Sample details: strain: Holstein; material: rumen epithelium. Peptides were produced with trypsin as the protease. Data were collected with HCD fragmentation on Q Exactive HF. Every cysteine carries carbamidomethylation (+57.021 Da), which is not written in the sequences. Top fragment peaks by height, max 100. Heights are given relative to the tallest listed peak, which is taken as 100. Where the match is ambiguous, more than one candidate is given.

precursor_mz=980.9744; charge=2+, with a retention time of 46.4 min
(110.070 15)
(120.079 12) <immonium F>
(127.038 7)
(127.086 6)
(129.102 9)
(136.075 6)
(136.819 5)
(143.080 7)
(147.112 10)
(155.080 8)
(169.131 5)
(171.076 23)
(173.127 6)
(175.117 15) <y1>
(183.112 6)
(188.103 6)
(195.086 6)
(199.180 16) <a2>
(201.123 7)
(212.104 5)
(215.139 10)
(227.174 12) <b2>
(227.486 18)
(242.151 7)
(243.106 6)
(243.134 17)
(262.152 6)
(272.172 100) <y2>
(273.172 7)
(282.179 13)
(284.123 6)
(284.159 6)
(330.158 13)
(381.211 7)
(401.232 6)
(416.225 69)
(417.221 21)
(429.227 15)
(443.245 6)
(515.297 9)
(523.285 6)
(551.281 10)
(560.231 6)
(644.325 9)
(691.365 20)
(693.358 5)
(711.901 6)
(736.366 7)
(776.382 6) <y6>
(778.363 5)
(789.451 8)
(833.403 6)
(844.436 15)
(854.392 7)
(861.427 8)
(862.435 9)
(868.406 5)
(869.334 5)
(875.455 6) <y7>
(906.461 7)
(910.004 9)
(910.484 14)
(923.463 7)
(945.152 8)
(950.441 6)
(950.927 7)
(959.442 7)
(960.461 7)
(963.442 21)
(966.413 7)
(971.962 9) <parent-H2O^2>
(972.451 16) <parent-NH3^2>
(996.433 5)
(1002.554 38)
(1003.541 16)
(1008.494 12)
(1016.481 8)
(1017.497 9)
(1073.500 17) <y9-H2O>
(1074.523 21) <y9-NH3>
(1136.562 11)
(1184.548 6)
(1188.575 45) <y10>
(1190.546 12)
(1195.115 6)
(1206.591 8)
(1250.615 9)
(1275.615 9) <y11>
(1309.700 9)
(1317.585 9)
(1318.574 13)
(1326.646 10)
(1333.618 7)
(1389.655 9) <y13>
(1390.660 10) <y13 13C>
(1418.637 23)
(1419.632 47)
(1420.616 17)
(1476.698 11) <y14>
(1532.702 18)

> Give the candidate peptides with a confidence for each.
LLEESGGSPSEVFEIDPR
Certainty: probable, 95%

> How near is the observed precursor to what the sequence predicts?
Computed m/z 980.9786, giving -4.2 ppm error.

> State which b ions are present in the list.
b2.

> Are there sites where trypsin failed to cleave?
None.